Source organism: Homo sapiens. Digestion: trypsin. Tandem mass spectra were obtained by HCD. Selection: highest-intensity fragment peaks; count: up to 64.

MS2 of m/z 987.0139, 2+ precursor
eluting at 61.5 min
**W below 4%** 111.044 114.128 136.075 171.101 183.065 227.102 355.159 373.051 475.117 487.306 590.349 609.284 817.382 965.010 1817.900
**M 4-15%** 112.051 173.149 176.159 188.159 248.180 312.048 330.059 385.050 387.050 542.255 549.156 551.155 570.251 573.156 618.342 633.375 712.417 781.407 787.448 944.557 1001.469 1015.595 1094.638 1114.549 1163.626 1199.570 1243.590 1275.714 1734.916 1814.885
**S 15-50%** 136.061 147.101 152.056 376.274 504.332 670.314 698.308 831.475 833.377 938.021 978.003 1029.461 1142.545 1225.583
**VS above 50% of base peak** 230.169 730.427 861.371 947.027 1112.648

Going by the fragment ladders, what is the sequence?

A neutral mass of 1972.013 Da follows from the precursor at m/z 987.0139 with charge 2+.

The y-ion series, read from the C-terminus, with a start of 19.018 (water plus a proton):
y1 376.274: +357.256 = K(+229.16)
y2 504.332: +128.058 = Q
y3 633.375: +129.043 = E
y4 730.427: +97.052 = P
y5 831.475: +101.048 = T
y6 944.557: +113.082 = L/I
y7 1015.595: +71.038 = A
y8 1112.648: +97.053 = P
y9 1275.714: +163.066 = Y
Whole peptide (MH+) minus the last y ion: 697.31 = an open gap

Reading the b ions from the N-terminus, with a proton (1.007) as the start:
b(n) 570.251: +569.244 = an open gap
b(n) 698.308: +128.057 = Q
b(n) 861.371: +163.063 = Y
b(n) 1029.461: +168.090 = tentatively A + P, order unknown
b(n) 1142.545: +113.084 = L/I
b(n) 1243.590: +101.045 = T

Reading, N- to C-terminus: <569.244>QYPALTPEQK[TMT6plex] (unresolved stretches are given as masses). L is written for L/I.

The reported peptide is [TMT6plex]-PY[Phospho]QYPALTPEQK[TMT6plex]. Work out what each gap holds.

569.244: [TMT6plex]-PY[Phospho], 569.245 by calculation
Peptide mass: 1972.011 Da (calculated).

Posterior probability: 99%
Peak labels:
imm(Y)	136.075
internal PE	227.102
whole tag	230.169
internal PEQ	355.159
y1	376.274
y2-NH3	487.306
y2	504.332
a2	542.255
b2	570.251
y3	633.375
a3	670.314
b3	698.308
y4-H2O	712.417
y4	730.427
y5	831.475
a4	833.377
b4	861.371
precursor-H3PO4^2	938.021
y6	944.557
precursor-H2O^2	978.003
a6	1001.469
y7	1015.595
b6	1029.461
y8-H2O	1094.638
y8	1112.648
a7	1114.549
b7	1142.545
b8-H2O	1225.583
b8	1243.590
y9	1275.714